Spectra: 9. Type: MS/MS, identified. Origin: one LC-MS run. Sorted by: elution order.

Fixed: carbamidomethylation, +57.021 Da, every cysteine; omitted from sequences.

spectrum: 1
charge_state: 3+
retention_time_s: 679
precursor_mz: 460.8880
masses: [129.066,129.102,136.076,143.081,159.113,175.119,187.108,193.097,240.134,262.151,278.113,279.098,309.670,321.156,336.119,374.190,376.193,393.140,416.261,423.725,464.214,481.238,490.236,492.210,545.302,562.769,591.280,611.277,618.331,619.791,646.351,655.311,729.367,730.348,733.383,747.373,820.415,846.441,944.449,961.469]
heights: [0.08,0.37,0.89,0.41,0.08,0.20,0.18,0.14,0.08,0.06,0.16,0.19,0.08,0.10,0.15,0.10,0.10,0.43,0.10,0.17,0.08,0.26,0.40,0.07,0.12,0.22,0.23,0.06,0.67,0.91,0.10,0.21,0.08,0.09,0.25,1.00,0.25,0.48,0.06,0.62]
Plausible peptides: {"AAGGYDVEKNNSR": "99%"}
Peak identities:
y1 175.119
y2 262.151
y3 376.193
y4 490.236
y5 618.331
y5++ 309.670
y6 747.373
y6++ 374.190
y7 846.441
y7++ 423.725
y8 961.469
y8++ 481.238
y9++ 562.769
y10++ 591.280
y11++ 619.791
y12++ 655.311
b2 143.081
y6-H2O 729.367
y6-NH3 730.348
y8-NH3 944.449
y11-NH3++ 611.277
internal AG 129.066
internal GGY 278.113
internal YD 279.098
internal GYD 336.119
internal GGYD 393.140
Y immonium 136.076

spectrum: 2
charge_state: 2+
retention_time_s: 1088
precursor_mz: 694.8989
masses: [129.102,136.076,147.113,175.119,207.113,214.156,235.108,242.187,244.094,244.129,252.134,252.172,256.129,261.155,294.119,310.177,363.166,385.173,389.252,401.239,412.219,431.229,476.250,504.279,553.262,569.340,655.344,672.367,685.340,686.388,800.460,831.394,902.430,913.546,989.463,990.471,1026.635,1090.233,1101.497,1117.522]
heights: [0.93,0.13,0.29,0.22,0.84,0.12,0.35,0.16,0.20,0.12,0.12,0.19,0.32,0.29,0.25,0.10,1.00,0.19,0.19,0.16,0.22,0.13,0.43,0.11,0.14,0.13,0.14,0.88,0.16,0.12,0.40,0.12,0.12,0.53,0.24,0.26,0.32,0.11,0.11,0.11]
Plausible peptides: {"SFQILKPADKNK": "99%"}
Peak identities:
y1 147.113
y2 261.155
y3 389.252
y4 504.279
y6 672.367
y7 800.460
y8 913.546
y9 1026.635
b2 235.108
b3 363.166
b4 476.250
y1-H2O 129.102
y2-NH3 244.129
y6-NH3 655.344
y10-NH3++ 569.340
a2 207.113
precursor-NH3++ 686.388
internal LK 242.187
internal KPAD 412.219

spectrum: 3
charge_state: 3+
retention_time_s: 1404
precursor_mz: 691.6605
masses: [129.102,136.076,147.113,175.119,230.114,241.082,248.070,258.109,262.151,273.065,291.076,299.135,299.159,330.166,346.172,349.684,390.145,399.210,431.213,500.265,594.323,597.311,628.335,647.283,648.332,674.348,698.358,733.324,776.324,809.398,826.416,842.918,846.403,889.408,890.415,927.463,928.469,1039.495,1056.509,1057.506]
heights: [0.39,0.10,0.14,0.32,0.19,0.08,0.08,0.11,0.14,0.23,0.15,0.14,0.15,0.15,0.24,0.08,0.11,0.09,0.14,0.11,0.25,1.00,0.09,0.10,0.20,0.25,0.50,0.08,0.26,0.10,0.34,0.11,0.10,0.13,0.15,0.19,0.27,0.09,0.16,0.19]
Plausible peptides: {"[+43.0058]-SCVKEEIQETQTPTHSR": "99%"}
Peak identities:
y1 175.119
y2 262.151
y3 399.210
y5 597.311
y5++ 299.159
y6 698.358
y6++ 349.684
y7 826.416
y8 927.463
y9 1056.509
b2 291.076
b3 390.145
b5 647.283
b6 776.324
b7 889.408
y7-NH3 809.398
b2-H2O 273.065
internal TQ 230.114
internal QE 258.109
y9 isotope 1057.506

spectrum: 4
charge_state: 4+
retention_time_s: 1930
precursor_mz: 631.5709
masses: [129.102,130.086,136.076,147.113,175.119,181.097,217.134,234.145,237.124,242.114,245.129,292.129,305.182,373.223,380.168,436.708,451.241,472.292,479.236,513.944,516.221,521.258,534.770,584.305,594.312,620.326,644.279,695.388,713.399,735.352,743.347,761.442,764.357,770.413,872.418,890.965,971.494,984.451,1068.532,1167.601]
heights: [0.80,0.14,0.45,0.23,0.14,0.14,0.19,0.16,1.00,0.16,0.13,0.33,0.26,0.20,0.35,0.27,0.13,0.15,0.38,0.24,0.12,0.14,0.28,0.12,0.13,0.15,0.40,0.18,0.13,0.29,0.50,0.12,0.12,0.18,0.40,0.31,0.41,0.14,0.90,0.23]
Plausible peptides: {"TYGGHQVPGSPFKVPVHDVTDASK": "99%"}
Peak identities:
y1 147.113
y2 234.145
y3 305.182
y5 521.258
y6 620.326
y7 735.352
y8 872.418
y8++ 436.708
y10 1068.532
y10++ 534.770
y11 1167.601
y11++ 584.305
y14++ 770.413
y14+++ 513.944
y17++ 890.965
y17+++ 594.312
b5 516.221
b6 644.279
b7 743.347
b10 984.451
y1-H2O 129.102
y1-NH3 130.086
a2 237.124
internal PF-CO 217.134
internal PGS 242.114
internal PF 245.129
internal PFK 373.223
internal GGHQ 380.168
internal PFKV 472.292
Y immonium 136.076

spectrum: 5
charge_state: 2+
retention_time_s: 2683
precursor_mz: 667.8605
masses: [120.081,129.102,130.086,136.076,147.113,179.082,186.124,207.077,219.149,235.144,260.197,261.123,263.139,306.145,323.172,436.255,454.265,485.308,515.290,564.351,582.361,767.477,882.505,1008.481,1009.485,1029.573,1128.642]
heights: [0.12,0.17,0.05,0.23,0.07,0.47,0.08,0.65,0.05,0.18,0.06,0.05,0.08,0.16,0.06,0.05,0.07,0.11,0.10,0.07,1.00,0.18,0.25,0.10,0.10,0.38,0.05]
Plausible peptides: {"[+43.0058]-YVFDGKPPQLK": "99%"}
Peak identities:
y1 147.113
y2 260.197
y4 485.308
y5 582.361
y7 767.477
y8 882.505
y9 1029.573
y9++ 515.290
y10 1128.642
b1 207.077
b2 306.145
y1-H2O 129.102
y1-NH3 130.086
a1 179.082
internal GK 186.124
internal PPQ 323.172
internal PPQL 436.255
F immonium 120.081
Y immonium 136.076

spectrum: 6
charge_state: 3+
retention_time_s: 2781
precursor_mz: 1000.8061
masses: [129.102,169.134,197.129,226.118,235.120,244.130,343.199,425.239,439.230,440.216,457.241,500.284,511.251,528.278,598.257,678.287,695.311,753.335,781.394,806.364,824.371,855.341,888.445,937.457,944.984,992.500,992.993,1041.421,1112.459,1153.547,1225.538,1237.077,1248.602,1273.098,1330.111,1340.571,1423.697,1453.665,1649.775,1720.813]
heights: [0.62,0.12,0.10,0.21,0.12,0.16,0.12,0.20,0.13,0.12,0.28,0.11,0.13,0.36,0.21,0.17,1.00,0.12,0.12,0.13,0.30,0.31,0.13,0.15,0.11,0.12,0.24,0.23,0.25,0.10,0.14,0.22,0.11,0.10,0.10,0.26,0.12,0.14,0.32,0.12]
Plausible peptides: {"VDKNAPTVCGHTAPVLDIAWCPHNDNV": "99%"}
Peak identities:
y5 598.257
y6 695.311
y7 855.341
y8 1041.421
y9 1112.459
y10 1225.538
y11 1340.571
y12 1453.665
y14 1649.775
y15 1720.813
y22++ 1237.077
b3 343.199
b4 457.241
b5 528.278
b17++ 888.445
b18++ 944.984
b21++ 1153.547
y6-NH3 678.287
b4-H2O 439.230
b4-NH3 440.216
b5-NH3 511.251
a5 500.284
internal PV-CO 169.134
internal PV 197.129
internal PH 235.120
internal DK 244.130
internal PVLD 425.239

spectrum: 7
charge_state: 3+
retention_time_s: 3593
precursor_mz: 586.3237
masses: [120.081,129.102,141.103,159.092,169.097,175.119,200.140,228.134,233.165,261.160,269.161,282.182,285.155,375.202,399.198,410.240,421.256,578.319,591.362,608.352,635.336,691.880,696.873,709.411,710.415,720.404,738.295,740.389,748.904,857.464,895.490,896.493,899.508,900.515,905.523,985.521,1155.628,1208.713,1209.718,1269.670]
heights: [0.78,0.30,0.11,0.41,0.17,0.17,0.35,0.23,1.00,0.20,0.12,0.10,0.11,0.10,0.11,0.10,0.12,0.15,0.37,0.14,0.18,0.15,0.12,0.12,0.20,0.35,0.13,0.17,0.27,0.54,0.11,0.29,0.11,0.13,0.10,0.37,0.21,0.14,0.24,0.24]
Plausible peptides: {"FINLNGLQHEGIFRV": "99%"}
Peak identities:
y3 421.256
y5 591.362
y6 720.404
y7 857.464
y8 985.521
y10 1155.628
y10++ 578.319
y11 1269.670
y11++ 635.336
y12++ 691.880
y13++ 748.904
b2 261.160
b3 375.202
y13-NH3++ 740.389
a2 233.165
internal IN-CO 200.140
internal IN 228.134
internal LNG 285.155
internal NLNG 399.198
F immonium 120.081

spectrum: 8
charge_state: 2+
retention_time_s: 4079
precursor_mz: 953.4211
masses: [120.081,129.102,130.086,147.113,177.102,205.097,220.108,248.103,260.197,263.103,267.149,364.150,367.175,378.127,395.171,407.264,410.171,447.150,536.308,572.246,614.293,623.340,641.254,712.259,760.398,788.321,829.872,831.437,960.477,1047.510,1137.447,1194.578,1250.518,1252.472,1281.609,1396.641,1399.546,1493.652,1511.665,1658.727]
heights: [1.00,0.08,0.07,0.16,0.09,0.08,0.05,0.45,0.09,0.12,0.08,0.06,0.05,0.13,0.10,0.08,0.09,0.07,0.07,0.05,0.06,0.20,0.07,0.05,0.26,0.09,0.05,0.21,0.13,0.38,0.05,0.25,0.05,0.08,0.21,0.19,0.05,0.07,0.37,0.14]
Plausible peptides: {"[+43.0058]-GFFDDSFSEAHSEFLK": "99%"}
Peak identities:
y1 147.113
y2 260.197
y3 407.264
y4 536.308
y5 623.340
y6 760.398
y7 831.437
y8 960.477
y9 1047.510
y10 1194.578
y11 1281.609
y12 1396.641
y13 1511.665
y14 1658.727
y14++ 829.872
b2 248.103
b3 395.171
b6 712.259
y1-H2O 129.102
y1-NH3 130.086
y13-H2O 1493.652
a2 220.108
a3 367.175
internal FD 263.103
internal FSE 364.150
internal FDD 378.127
internal FFD 410.171
F immonium 120.081

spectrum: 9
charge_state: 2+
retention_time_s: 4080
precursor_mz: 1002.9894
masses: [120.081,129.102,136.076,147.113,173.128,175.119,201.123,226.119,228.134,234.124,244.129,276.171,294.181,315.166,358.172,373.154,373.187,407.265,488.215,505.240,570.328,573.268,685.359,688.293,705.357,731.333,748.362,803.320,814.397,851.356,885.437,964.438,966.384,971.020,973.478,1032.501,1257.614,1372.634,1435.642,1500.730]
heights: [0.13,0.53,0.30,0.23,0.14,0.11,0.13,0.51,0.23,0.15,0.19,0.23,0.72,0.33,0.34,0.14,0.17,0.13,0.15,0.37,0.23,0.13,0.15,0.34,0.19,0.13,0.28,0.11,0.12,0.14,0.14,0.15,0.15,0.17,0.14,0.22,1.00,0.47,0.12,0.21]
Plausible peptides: {"[+43.0058]-SINFKDPQFAEDYIFK": "99%"}
Peak identities:
y1 147.113
y2 294.181
y3 407.265
y4 570.328
y5 685.359
y6 814.397
y7 885.437
y8 1032.501
y10 1257.614
y11 1372.634
y12 1500.730
b2 244.129
b3 358.172
b4 505.240
b6 748.362
b8 973.478
b12 1435.642
y1-H2O 129.102
y2-H2O 276.171
b2-H2O 226.119
b4-NH3 488.215
b6-NH3 731.333
internal IN 228.134
internal PQF 373.187
internal PQFAE 573.268
internal PQFAED 688.293
F immonium 120.081
Y immonium 136.076

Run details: The sample analysed here came from Homo sapiens. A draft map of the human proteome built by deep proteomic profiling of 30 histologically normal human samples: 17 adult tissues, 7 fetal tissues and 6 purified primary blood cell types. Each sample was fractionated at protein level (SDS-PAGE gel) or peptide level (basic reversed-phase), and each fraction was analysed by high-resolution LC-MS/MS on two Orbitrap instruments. Conditions of this sample: clinical group: histologically normal; time: adult; material: natural killer cells; extract: basic reversed-phase peptide fractionation; method: basic reversed-phase fractionation, LTQ Orbitrap Elite; fraction: 03. Peptides were fragmented with HCD.